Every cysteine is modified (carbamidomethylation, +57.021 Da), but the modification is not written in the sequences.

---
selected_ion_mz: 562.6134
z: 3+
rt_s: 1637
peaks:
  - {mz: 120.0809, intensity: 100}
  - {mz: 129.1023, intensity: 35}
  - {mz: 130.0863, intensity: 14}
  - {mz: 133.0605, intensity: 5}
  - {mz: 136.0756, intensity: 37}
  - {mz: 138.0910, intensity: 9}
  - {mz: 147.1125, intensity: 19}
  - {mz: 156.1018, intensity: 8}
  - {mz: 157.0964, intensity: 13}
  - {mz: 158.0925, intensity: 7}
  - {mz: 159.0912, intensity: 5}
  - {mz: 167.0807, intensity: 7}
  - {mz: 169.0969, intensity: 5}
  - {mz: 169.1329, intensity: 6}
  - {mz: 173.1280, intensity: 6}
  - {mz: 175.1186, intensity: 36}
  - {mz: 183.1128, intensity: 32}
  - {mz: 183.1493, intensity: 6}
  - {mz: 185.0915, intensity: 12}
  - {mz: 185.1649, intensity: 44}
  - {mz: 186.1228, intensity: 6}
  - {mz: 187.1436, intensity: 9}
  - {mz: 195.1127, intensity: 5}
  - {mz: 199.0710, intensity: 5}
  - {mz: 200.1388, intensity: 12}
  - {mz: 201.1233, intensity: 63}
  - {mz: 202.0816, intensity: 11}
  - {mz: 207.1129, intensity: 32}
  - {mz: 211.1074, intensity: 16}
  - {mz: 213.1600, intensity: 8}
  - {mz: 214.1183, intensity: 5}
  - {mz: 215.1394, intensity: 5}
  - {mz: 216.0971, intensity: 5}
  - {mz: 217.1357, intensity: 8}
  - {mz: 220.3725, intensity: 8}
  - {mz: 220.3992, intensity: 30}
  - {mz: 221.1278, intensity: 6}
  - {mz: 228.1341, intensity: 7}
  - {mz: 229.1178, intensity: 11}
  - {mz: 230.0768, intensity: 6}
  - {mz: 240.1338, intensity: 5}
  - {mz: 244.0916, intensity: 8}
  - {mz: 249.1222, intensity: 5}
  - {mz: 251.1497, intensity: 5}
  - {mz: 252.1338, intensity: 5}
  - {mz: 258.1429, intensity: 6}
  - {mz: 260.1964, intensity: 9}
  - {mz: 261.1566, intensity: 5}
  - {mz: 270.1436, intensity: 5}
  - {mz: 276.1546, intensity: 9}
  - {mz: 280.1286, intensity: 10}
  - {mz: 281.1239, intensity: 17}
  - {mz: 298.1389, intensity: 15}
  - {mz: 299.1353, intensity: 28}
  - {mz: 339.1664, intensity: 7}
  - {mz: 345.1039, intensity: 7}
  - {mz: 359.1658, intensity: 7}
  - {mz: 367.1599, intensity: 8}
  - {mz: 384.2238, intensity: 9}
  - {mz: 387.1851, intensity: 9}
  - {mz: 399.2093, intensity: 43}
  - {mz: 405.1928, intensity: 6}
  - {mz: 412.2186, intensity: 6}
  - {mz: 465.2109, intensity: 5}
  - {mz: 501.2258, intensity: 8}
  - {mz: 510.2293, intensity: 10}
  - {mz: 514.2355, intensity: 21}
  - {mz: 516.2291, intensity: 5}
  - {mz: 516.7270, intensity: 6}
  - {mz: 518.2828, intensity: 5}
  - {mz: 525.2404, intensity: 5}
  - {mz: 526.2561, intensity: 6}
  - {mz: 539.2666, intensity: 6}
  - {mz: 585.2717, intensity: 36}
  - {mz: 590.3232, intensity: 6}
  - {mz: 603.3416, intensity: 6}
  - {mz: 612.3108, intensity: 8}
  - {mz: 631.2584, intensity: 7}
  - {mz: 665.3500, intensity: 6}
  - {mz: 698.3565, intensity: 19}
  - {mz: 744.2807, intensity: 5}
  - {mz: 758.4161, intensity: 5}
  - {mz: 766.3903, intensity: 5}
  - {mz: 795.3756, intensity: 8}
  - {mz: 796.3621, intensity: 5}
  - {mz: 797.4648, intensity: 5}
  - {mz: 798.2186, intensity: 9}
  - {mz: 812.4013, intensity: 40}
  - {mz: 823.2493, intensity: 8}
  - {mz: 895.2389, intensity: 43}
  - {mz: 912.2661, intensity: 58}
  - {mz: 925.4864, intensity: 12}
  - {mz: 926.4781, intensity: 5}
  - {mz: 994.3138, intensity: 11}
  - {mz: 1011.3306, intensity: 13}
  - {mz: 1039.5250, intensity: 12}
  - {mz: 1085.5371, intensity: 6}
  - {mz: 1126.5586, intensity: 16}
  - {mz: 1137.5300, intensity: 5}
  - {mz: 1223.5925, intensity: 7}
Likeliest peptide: EVSFPSNINLADSHR
Estimated confidence: firm, 99%
Runners-up: n/a
PTMs: none
Share of listed intensity explained: 39%
Bond coverage: 11 of 14
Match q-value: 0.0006
Protein: SWIB/MDM2 domain-containing protein (PF3D7_0611400, C6KSV9)
Location: 99-113
Species: Plasmodium falciparum
Precursor neutral mass: 1684.818 Da
Peak annotations: 120.0809 Imm-F | 158.0925 y1-NH3+ | 175.1186 y1+ | 201.1233 a2+ | 211.1074 b2-H2O+ | 229.1178 b2+ | 281.1239 internal PSN-H2O | 298.1389 b3-H2O+ | 299.1353 internal PSN | 387.1851 internal LADS | 399.2093 y3+ | 412.2186 internal PSNI | 514.2355 y4+ | 585.2717 y5+ | 612.3108 y11++ | 698.3565 y6+ | 795.3756 y7-NH3+ | 812.4013 y7+ | 925.4864 y8+ | 1039.5250 y9+ | 1126.5586 y10+

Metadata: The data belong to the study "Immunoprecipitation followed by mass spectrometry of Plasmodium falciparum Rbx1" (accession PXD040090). Taxon: Plasmodium falciparum 3D7. Sample conditions: genotype: episomal PfRbx1-myc expression; treatment: Myc-Trap immunoprecipitation; extract: anti-Myc immunoprecipitate eluate. The proteins had been digested by trypsin. For these measurements the instrument was Q Exactive HF and fragmentation was done by HCD.